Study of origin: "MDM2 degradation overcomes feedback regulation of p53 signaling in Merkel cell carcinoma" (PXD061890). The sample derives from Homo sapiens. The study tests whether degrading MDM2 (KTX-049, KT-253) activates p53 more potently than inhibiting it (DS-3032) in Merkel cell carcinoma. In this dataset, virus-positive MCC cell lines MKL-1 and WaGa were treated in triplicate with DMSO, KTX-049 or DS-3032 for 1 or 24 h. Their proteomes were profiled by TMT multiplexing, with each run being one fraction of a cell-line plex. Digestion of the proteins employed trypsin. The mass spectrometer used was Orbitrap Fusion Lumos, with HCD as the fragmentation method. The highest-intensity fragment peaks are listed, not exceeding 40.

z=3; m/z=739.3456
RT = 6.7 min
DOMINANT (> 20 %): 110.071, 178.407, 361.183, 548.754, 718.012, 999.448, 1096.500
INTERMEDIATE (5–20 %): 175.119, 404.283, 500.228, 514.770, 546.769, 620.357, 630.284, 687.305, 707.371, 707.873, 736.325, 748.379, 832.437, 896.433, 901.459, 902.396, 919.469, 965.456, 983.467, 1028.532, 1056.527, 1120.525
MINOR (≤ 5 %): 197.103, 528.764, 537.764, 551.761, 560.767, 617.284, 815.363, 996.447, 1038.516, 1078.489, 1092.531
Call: (tmtpro)-VSEM(ox)ESHPPSQGPGDGER [secure]
PTMs: a TMTpro tag on the N-terminus and oxidation on M4 | Molecular formula: C84[13C]7H143N25[15N]2O35S | Theoretical neutral mass: 2215.0136 Da | Mass error: +0.6 ppm | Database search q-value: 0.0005 | From protein: Pre-mRNA-processing factor 40 homolog A (PRPF40A, O75400) | Precursor neutral mass: 2215.015 Da | Residues whose order the peaks leave open: S2-E3, M4-E5, P13-D15, G16-E17
Fragment annotation:
mz,ion
110.07,H immonium
175.12,y1
361.18,y3
404.28,b1
500.23,y10(2+)
548.75,y11(2+)
551.76,b7-18(2+)
560.77,b7(2+)
617.28,y12(2+)
620.36,b3
630.28,y6
687.31,y7
718.01,precursor-64(3+)
815.36,y8
832.44,b5-64
896.43,b5
902.40,y9
919.47,b6-64
965.46,b6-18
983.47,b6
999.45,y10
1056.53,b7-64
1078.49,y11-18
1092.53,a7
1096.50,y11
1120.53,b7